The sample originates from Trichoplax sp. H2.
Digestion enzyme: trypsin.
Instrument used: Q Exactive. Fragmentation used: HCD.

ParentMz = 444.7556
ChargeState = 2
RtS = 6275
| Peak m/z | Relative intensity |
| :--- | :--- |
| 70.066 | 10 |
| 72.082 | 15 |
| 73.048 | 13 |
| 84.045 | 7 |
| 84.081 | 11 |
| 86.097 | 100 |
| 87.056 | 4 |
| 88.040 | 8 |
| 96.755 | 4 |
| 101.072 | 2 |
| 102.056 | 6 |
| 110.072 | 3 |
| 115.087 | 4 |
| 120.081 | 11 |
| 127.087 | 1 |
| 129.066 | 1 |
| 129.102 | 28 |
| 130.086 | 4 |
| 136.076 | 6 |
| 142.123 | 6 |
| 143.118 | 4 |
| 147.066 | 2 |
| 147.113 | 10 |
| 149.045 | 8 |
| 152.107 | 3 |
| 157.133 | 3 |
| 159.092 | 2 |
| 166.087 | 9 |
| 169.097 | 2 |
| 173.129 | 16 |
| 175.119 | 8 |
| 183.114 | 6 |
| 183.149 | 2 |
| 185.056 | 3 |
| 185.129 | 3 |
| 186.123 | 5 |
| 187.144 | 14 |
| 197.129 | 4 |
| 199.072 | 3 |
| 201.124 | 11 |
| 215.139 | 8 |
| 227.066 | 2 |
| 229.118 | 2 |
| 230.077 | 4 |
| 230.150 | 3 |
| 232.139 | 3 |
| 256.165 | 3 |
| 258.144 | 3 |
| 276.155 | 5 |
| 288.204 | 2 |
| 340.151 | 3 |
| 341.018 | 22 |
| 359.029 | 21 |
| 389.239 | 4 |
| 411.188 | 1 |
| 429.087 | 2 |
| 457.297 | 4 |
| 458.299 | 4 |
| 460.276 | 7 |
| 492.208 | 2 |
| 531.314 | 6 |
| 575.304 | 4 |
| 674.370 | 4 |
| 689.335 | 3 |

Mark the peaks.
147.113,y1
276.155,y2
389.239,y3
575.304,y5
674.370,y6
215.139,b2
129.102,y1-18
130.086,y1-17
258.144,y2-18
197.129,b2-18
187.144,a2
72.082,imm. V
84.045,imm. E-18
84.081,imm. K-17
86.097,imm. L/I
102.056,imm. E

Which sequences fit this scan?
LTVEGLEK
Confidence in the match: 0.99

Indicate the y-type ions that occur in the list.
y1, y2, y3, y5 and y6.

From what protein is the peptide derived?
EB1 C-terminal domain-containing protein (TRIADDRAFT_57922, B3S246, Trichoplax adhaerens), residues 151 to 158.